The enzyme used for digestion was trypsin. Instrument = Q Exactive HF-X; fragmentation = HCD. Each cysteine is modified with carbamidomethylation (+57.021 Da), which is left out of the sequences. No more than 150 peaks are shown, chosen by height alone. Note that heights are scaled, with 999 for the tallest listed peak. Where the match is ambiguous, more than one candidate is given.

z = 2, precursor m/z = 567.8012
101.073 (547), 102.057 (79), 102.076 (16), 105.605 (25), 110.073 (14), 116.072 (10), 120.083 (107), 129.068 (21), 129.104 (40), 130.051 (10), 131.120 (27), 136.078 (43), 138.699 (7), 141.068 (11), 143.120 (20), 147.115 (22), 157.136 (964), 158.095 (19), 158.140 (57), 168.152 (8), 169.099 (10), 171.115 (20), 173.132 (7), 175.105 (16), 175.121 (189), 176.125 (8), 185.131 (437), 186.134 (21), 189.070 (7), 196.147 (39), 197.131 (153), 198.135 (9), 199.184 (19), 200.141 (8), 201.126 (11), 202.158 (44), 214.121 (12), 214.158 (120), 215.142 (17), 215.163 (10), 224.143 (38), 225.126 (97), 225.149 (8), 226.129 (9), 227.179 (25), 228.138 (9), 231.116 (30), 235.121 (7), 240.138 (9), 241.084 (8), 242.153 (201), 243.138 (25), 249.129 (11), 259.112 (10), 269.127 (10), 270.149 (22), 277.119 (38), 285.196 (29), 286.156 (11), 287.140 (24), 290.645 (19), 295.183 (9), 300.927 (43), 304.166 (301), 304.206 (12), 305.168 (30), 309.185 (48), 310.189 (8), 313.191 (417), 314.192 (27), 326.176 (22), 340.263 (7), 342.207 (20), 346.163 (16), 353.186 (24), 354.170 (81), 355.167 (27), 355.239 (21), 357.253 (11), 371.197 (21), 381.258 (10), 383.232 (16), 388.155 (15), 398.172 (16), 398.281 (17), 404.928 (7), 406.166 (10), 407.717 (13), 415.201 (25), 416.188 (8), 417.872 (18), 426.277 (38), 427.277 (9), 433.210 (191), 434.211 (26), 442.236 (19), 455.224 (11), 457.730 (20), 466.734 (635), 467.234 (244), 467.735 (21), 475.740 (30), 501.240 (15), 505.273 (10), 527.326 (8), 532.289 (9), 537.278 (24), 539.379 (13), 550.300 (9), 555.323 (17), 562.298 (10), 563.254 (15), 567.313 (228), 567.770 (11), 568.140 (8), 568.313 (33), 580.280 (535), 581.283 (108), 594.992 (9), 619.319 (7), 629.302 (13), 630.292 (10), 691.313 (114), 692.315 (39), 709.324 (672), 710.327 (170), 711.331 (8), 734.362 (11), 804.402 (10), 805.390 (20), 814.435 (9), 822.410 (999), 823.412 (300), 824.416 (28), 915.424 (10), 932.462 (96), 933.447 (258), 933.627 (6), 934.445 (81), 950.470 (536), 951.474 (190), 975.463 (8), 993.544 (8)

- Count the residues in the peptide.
  9 amino acid residues.

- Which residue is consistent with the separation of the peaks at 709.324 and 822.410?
  The separation is 113.086, consistent with leucine or isoleucine (L/I) at residue mass 113.084.

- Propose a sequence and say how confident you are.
  ALQLEFEER [99%]

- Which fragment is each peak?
  immonium Q	101.073
immonium E	102.057
immonium Q isotope	102.076
immonium F	120.083
a2	157.136
y1-NH3	158.095
a2 isotope	158.140
y1	175.121
y1 isotope	176.125
b2	185.131
b2 isotope	186.134
LQ-CO internal	214.158
LE-CO internal	215.142
LQ-CO internal isotope	215.163
LE-H2O internal	225.126
LE-H2O internal isotope	226.129
LQ internal	242.153
LE internal	243.138
a3	285.196
y2-H2O	286.156
y2-NH3	287.140
y4++	290.645
b3-H2O	295.183
y2	304.166
y2 isotope	305.168
b3	313.191
b3 isotope	314.192
y5-H2O++	346.163
QLE-H2O internal	353.186
y5++	355.167
LQL internal	355.239
QLE internal	371.197
EFE-H2O internal	388.155
a4	398.281
EFE internal	406.166
y3-H2O	415.201
y3-NH3	416.188
b4	426.277
b4 isotope	427.277
y3	433.210
y3 isotope	434.211
y7-H2O++	466.734
y7-H2O++ isotope	467.234
y7-H2O++ 2nd isotope	467.735
y7++	475.740
a5	527.326
b5	555.323
y4-NH3	563.254
y4	580.280
y4 isotope	581.283
y5-H2O	691.313
y5-H2O isotope	692.315
y5	709.324
y5 isotope	710.327
y5 2nd isotope	711.331
y6-H2O	804.402
y6-NH3	805.390
y6	822.410
y6 isotope	823.412
y6 2nd isotope	824.416
y7-H2O	932.462
y7-NH3	933.447
y7-NH3 isotope	934.445
y7	950.470
y7 isotope	951.474

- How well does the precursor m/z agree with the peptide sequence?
  The expected m/z is 567.7931, making the error +14.2 ppm.

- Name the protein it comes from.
  Tyrosine-protein phosphatase (CKN69_01925, A0A7Z8D1G4, Carnobacterium divergens), residues 61 to 69.

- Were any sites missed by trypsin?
  Missed sites: 0.